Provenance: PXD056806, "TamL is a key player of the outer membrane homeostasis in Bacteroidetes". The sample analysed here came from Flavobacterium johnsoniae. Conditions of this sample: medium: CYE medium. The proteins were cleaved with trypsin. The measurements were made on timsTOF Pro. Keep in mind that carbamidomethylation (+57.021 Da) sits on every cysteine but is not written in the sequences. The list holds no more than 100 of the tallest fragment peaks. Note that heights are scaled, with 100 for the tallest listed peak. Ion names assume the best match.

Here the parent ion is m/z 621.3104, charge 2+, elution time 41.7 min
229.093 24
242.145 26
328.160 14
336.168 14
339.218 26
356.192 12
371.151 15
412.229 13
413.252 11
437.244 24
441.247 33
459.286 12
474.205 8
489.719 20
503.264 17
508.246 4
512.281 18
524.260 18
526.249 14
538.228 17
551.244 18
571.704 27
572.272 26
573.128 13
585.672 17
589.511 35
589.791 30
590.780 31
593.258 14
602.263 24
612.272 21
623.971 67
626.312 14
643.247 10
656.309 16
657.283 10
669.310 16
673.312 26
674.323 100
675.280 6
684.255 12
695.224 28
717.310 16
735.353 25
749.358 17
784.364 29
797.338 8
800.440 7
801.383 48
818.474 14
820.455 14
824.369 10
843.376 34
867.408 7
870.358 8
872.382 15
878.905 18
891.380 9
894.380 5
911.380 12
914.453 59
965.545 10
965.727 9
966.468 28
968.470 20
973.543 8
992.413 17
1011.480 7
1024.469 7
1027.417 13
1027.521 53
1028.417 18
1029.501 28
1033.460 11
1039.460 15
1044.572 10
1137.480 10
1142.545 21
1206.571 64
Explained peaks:
y7	914.453
y6	801.383
b4	441.247
y6-NH3	784.364
y5	673.312
y9	1142.545
b3	328.160
y4	526.249
a4	413.252
y8-NH3	1011.480
y4-H2O	508.246
Peptide call: VNNLQFDTYK
Certainty: secure
Close rivals: none close
Mass error: -2.1 ppm; Backbone bonds with an ion: 5 of 9; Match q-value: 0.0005; Observed mass: 1240.606 Da